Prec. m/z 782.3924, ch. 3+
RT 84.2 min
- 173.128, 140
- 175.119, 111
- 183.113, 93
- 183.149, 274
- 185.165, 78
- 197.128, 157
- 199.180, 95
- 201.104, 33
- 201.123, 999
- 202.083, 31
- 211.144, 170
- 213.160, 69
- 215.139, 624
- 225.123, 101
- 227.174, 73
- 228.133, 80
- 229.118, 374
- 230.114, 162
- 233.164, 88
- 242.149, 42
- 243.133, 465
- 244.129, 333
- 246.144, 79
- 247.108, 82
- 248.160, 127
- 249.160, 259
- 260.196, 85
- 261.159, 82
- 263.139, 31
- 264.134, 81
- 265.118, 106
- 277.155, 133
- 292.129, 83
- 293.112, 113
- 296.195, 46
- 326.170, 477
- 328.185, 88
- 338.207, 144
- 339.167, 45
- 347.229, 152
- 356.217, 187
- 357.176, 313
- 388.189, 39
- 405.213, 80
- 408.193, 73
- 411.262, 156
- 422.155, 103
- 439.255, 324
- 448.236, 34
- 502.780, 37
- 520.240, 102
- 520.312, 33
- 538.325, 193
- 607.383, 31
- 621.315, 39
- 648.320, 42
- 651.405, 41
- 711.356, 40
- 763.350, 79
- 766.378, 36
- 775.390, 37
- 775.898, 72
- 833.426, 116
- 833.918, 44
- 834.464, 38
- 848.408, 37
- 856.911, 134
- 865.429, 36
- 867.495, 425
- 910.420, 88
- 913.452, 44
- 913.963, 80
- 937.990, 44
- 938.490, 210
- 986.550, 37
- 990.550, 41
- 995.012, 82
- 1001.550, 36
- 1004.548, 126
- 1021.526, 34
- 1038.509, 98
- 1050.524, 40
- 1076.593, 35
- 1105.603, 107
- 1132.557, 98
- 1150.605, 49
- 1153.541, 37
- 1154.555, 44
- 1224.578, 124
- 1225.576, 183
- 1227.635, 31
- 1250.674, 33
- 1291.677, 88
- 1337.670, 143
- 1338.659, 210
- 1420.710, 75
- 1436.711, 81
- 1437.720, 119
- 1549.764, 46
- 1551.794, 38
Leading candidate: DLQYLYEEWTHPYFISIK (prob. 0.90)
Elemental formula: C114H157N23O31
Precursor error: +5.9 ppm
Cleavages seen: 13 of 17
Protein match: Methyltransferase type 11 domain-containing protein (PTTT1_LOCUS43532, A0A8J9TKD3)
Location: 291-308
Measured neutral mass: 2344.155 Da
Peak identities:
201.123	a2
229.118	b2
260.196	y2
339.167	b3-H2O
347.229	y3
357.176	b3
405.213	internal LQY
408.193	internal PYF
422.155	internal YEE
502.780	y8 2+
520.240	b4
607.383	y5
766.378	y12-H2O 2+
775.390	y12 2+
848.408	y13-NH3 2+
856.911	y13 2+
867.495	y7
913.452	y14 2+
986.550	y8-H2O
1004.548	y8
1105.603	y9
1291.677	y10
1420.710	y11
1549.764	y12
Probable co-eluting peptide: EILLPIDIVIADKFDAEAETK, charge 3, m/z 781.76; its peaks: b2 243.133, y2 248.160, b3 356.217, y4 448.236, y6 648.320, y7 763.350, y9 1038.509, y10 1153.541, y11 1224.578

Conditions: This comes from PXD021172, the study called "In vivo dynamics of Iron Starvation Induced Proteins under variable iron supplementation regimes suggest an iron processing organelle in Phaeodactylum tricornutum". Species sampled: Phaeodactylum tricornutum. Recorded for this sample: material: cells. Peptides were produced with trypsin as the protease. Spectra from Q Exactive Plus.